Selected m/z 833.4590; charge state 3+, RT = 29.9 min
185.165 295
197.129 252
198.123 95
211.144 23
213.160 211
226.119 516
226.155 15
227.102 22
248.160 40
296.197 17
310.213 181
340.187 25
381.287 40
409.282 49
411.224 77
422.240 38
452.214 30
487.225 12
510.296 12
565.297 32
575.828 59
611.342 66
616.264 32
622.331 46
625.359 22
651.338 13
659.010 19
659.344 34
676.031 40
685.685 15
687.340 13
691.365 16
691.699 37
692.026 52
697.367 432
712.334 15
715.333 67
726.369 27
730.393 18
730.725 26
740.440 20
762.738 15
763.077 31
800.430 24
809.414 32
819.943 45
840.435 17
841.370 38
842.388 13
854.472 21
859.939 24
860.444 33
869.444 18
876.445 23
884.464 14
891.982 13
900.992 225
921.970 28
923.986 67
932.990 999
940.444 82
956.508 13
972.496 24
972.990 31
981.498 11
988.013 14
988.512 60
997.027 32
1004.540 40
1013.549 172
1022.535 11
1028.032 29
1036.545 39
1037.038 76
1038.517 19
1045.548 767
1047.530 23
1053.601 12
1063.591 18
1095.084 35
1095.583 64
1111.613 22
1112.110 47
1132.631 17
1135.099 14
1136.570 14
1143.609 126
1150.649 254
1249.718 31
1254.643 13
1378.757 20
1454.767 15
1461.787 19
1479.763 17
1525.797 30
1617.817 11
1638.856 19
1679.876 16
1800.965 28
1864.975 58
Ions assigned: y(2) 248.160 | y(3) 411.224 | y(4) 510.296 | y(5) 611.342 | y(6) 726.369 | y(7) 854.472 | y(9) 1053.601 | y(10) 1150.649 | y(10)++ 575.828 | y(11) 1249.718 | y(11)++ 625.359 | y(12) 1378.757 | y(13) 1525.797 | y(14)++ 819.943 | y(15)++ 884.464 | y(16) 1864.975 | y(16)++ 932.990 | y(17)++ 997.027 | y(18)++ 1045.548 | y(19)++ 1095.084 | y(19)+++ 730.393 | y(20)++ 1143.609 | y(20)+++ 762.738 | b(2) 213.160 | b(3) 310.213 | b(4) 409.282 | y(10)-H2O 1132.631 | y(16)-CH4SO++ 900.992 | y(16)-H2O++ 923.986 | y(17)-H2O++ 988.013 | y(17)-NH3++ 988.512 | y(18)-CH4SO++ 1013.549 | y(18)-H2O++ 1036.545 | y(18)-NH3++ 1037.038 | y(20)-CH4SO++ 1111.613 | y(20)-NH3++ 1135.099 | a(2) 185.165 | a(4) 381.287 | int PV 197.129 | int PQ-CO 198.123 | int LP 211.144 | int PQ 226.119 | int PK 226.155 | int PE 227.102 | int PEI 340.187 | int PVPQ 422.240 | int PQPE 452.214 | int PEIM[Oxidation] 487.225 | int PQPEI 565.297 | int PEIM[Oxidation]E 616.264 | int PQPEIM[Oxidation] 712.334 | int PEIM[Oxidation]EV 715.333 | y(19)+++ M+1 730.725 | y(20)+++ M+1 763.077 | y(19)++ M+1 1095.583 | y(20)-CH4SO++ M+1 1112.110
Candidates:
1. VLPVPQPEIM[Oxidation]EVPKAKDTVYTK (prob. 99%)
Theoretical neutral mass: 2497.3502 Da; Backbone bonds with an ion: 18 of 21; Source protein: Beta-casein (CSN2, P05814); Protein positions: 90-111; Observed mass: 2497.355 Da; Order not shown by the fragments: V1-L2, K14-A15, T21-K22

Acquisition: The sample analysed here came from Homo sapiens. Conditions of this sample: material: breast milk. Acquired with HCD fragmentation.